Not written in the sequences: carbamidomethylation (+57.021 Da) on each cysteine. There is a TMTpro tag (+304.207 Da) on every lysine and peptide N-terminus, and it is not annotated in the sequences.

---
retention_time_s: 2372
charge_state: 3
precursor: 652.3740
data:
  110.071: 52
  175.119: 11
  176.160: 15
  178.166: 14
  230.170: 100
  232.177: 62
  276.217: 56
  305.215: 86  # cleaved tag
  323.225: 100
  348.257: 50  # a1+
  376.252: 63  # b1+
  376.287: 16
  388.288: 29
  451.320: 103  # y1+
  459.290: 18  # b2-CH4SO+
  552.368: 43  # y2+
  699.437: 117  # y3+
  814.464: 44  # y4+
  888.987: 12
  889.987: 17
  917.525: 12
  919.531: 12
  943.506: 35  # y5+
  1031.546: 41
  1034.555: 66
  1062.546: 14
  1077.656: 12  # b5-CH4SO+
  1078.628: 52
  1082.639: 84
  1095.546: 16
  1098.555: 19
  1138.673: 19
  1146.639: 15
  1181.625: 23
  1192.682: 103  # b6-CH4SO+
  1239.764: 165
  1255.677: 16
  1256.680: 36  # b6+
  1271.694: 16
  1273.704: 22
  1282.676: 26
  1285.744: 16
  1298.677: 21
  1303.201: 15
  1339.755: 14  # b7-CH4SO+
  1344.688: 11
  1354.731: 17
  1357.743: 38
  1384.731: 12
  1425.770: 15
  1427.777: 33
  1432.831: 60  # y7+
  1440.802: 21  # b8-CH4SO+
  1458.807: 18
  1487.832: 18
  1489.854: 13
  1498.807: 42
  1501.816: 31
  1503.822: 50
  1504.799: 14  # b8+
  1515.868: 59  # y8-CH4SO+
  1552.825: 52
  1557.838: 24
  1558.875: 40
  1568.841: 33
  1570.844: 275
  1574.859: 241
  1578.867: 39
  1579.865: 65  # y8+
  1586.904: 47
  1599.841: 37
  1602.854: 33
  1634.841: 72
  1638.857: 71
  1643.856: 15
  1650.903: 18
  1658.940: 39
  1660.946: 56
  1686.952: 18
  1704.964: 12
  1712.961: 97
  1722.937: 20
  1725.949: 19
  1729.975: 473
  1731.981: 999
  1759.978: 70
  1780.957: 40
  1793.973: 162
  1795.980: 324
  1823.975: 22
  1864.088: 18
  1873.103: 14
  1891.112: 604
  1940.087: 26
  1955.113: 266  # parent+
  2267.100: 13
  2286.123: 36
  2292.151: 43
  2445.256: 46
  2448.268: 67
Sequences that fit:
* AM[Oxidation]GKEDFTK [90%]
Elemental formula: C68[13C]21H146N14[15N]6O25S | Precursor error: -0.7 ppm | Backbone bonds with an ion: 7 of 8 | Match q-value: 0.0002 | Protein: Dihydropyrimidinase-related protein 5 (Dpysl5, Q9JHU0) | Residues: 335-343 | Protein's organism: Rattus norvegicus | Neutral mass: 1954.100 Da

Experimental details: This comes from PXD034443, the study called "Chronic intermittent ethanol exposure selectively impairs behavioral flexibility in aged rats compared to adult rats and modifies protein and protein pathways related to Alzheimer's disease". Material from Rattus norvegicus was analysed. Experimental condition: material: hippocampus; time: aged (70 weeks old at start); tmt mix: ethanol gavage and water gavage rats; fraction: 9. The proteins were cleaved with trypsin. Data were collected on Q Exactive HF.